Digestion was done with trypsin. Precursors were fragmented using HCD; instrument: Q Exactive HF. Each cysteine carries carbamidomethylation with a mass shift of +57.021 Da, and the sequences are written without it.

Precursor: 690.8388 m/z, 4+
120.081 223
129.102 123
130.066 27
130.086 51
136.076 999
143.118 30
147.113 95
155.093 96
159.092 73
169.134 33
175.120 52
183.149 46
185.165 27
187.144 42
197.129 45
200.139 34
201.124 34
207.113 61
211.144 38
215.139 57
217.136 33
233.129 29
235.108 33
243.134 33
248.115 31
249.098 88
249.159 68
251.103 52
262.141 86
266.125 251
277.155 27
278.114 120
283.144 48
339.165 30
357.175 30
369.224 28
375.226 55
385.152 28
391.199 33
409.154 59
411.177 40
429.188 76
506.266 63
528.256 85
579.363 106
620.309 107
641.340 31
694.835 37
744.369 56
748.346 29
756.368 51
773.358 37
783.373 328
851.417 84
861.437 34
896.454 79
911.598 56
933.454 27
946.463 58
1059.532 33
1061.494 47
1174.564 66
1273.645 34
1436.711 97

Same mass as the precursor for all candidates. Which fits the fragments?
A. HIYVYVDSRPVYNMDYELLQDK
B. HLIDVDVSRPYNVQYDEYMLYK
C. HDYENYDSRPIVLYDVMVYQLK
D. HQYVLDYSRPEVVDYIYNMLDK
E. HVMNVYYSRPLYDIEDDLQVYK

Candidate D. Count the b and y ions that match: 2 for A, 1 for B, 1 for C, 17 for D and 1 for E.

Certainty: very strong, 99%
Peak assignments: {"129.102": "y1-H2O", "130.086": "y1-NH3", "136.076": "immonium Y", "147.113": "y1", "248.115": "b2-H2O", "249.098": "b2-NH3", "249.159": "int(YI-CO)", "251.103": "int(YS)", "262.141": "y2", "266.125": "b2", "277.155": "int(YI)", "278.114": "int(YN)", "375.226": "y3", "391.199": "int(QYV)", "409.154": "int(YNM)", "411.177": "b3-H2O", "429.188": "b3", "506.266": "y4", "528.256": "b4", "620.309": "y5", "641.340": "b5", "694.835": "b11++", "744.369": "b12++", "756.368": "b6", "783.373": "y6", "851.417": "b14++", "896.454": "y7", "1059.532": "y8", "1174.564": "y9"}